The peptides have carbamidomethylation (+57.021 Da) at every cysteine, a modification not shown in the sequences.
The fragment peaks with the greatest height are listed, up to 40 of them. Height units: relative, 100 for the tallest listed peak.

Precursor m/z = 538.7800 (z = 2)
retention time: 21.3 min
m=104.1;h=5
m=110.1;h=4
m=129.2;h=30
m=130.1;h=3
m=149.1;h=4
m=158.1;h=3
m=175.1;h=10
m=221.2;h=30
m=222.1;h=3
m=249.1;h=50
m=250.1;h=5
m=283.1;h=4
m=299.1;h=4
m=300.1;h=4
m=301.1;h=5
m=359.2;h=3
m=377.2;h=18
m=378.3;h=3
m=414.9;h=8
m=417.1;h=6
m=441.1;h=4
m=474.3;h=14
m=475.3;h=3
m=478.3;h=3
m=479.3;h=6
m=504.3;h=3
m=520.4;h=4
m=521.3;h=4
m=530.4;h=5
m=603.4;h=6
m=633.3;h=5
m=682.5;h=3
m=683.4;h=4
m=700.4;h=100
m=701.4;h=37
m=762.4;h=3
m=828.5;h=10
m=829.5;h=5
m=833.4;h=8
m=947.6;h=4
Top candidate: [Gln->pyro-Glu]-QHKPEGLER
P(correct): 99%
Competing matches: none found
Modifications: cyclisation to pyroglutamate on the N-terminus
Elemental formula: C46H73N15O15
Intensity explained: 71%
Bonds covered: 3 of 8
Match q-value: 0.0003
Protein's organism: Trypanosoma brucei
Observed mass: 1075.545 Da
Residues the ladder does not order: Q1-H2, P4-E8
What each peak is: 175.1 [y1], 700.4 [y6], 828.5 [y7], 414.9 [y7++], 249.1 [b2], 377.2 [b3], 158.1 [y1-NH3], 682.5 [y6-H2O], 683.4 [y6-NH3], 947.6 [y8-H2O], 359.2 [b3-H2O], 221.2 [a2], 474.3 [y4 or b4], 110.1 [imm(H)], 378.3 [b3 M+1], 701.4 [y6 M+1], 829.5 [y7 M+1]

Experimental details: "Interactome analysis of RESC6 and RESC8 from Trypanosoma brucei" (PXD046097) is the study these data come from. Organism: Trypanosoma brucei. Experimental condition: strain: procyclic form 29-13; material: mitochondrial extract; extract: streptavidin pulldown of biotinylated proteins; genotype: RESC8-TurboID, RESC14 RNAi. The protease used was trypsin. Peptides were fragmented with HCD and the spectra were recorded on Orbitrap Fusion Lumos. Low-resolution MS/MS; allow 0.5 m/z on fragment masses.